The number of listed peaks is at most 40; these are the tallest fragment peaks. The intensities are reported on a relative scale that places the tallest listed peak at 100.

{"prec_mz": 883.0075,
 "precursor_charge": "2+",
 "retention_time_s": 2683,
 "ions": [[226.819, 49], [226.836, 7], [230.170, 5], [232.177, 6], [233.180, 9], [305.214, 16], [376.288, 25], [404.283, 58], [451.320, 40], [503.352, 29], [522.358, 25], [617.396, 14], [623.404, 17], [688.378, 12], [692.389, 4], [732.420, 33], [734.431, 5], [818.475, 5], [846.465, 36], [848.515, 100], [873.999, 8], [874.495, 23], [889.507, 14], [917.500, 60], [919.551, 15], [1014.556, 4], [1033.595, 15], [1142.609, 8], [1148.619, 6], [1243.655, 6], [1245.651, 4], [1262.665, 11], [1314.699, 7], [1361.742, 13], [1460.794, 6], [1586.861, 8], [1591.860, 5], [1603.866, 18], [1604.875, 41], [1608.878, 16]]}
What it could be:
1. (tmtpro)-VVNDNAPQTAK(tmtpro) [0.99]
Modified residues: a TMTpro tag on the N-terminus and a TMTpro tag on K11; Molecular formula: C64[13C]14H131N17[15N]4O24; Mass error: -1.3 ppm; Matched intensity: 76%; Bonds covered: 10 of 10; Measured neutral mass: 1764.000 Da; Order taken from the database: none
Fragment annotation:
305.214,cleaved tag
376.288,a1
404.283,b1
451.320,y1
503.352,b2
522.358,y2
617.396,b3
623.404,y3
732.420,b4
734.431,y4-NH3
846.465,b5
848.515,y5
873.999,parent-H2O++
874.495,parent-NH3++
889.507,a6
917.500,b6
919.551,y6
1014.556,b7
1033.595,y7
1142.609,b8
1148.619,y8
1243.655,b9
1245.651,y9-NH3
1262.665,y9
1314.699,b10
1361.742,y10

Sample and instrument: Protease: trypsin. Measurements were performed with Orbitrap Fusion Lumos as the instrument.